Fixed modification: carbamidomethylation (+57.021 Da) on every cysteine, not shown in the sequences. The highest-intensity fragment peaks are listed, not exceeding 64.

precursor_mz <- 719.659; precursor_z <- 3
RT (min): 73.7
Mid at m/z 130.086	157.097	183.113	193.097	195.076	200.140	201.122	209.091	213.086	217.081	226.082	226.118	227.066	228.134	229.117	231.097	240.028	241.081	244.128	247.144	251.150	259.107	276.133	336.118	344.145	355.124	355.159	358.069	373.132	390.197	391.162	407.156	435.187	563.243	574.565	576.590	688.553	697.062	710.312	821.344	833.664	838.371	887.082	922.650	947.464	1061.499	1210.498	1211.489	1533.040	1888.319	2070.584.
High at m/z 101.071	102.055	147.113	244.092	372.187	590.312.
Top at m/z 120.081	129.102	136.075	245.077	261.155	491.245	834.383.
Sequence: VGYDQFQEENLDEVTENK (prob. 99%)
Calculated mass: 2155.9546 Da
Matched intensity: 82%
Backbone bonds with an ion: 13 of 17
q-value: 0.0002
Protein's organism: Brugia malayi
Peak assignments: Q immonium 101.071 | E immonium 102.055 | F immonium 120.081 | a2 129.102 | y1-NH3 130.086 | Y immonium 136.075 | y1 147.113 | b2 157.097 | int. VT-H2O 183.113 | int. NL-CO 200.140 | int. VT 201.122 | int. TE-H2O 213.086 | int. DE-CO 217.081 | int. DE-H2O 227.066 | int. NL 228.134 | int. LD 229.117 | int. TE 231.097 | int. DQ 244.092 | y2-NH3 244.128 | int. DE 245.077 | y2 261.155 | int. QF 276.133 | int. GYD 336.118 | int. DEV 344.145 | int. EEN-H2O 355.124 | y3-H2O 372.187 | int. EEN 373.132 | y3 390.197 | int. DQF 391.162 | int. YDQ 407.156 | b4 435.187 | y4 491.245 | b5 563.243 | y5 590.312 | b6 710.312 | b7-NH3 821.344 | y7 834.383 | b7 838.371 | y8 947.464 | y9 1061.499 | b10 1210.498

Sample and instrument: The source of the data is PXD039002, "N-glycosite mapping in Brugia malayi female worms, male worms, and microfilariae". The sample under study is from Brugia malayi. Conditions of this sample: material: whole worms; time: adult female; treatment: PNGase F deglycosylation in 18O water; extract: total tryptic peptides (no enrichment). Protease for the digest: trypsin. Tandem mass spectra were obtained on Q Exactive by means of HCD fragmentation.